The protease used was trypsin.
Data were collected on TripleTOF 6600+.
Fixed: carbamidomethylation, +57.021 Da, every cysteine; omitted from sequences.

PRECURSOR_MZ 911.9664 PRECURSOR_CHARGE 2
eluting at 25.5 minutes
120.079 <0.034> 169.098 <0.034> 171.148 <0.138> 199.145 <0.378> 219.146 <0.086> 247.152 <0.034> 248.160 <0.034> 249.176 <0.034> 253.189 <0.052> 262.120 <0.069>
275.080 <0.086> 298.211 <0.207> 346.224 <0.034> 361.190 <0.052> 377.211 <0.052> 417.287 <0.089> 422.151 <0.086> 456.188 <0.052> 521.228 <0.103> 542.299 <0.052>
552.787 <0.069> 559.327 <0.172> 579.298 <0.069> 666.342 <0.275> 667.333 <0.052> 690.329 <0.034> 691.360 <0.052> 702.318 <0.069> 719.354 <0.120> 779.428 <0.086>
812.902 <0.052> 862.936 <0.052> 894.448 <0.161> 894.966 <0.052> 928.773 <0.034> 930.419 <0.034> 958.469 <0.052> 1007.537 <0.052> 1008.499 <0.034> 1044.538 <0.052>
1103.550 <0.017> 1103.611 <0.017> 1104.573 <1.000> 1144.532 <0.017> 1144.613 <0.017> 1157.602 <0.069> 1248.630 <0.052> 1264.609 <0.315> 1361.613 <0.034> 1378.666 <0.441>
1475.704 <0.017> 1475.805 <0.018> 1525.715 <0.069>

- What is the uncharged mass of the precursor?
  1821.918 Da, calculated as (m/z − 1.00728) × 2.

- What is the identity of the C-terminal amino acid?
  That is lysine (K).

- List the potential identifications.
  VVVFNCPIDISTTETK (confident, 99%)

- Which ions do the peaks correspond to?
  F immonium 120.079
a2 171.148
b2 199.145
y2 248.160
int FN 262.120
int NC 275.080
b3 298.211
int VFN 361.190
int FNC 422.151
b5-NH3 542.299
y10²⁺ 552.787
b5 559.327
y5 579.298
y6 666.342
a6 691.360
b6-NH3 702.318
b6 719.354
y7 779.428
y14²⁺ 812.902
y8 894.448
y9 1007.537
b9 1044.538
y10 1104.573
b10 1157.602
y11 1264.609
y12-NH3 1361.613
y12 1378.666
y13 1525.715

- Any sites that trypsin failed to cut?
  Missed sites: 0.

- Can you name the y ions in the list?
  y2, y5, y6, y7, y8, y9, y10, y11, y12, y13 and y14.

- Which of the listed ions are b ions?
  b2, b3, b5, b6, b9 and b10.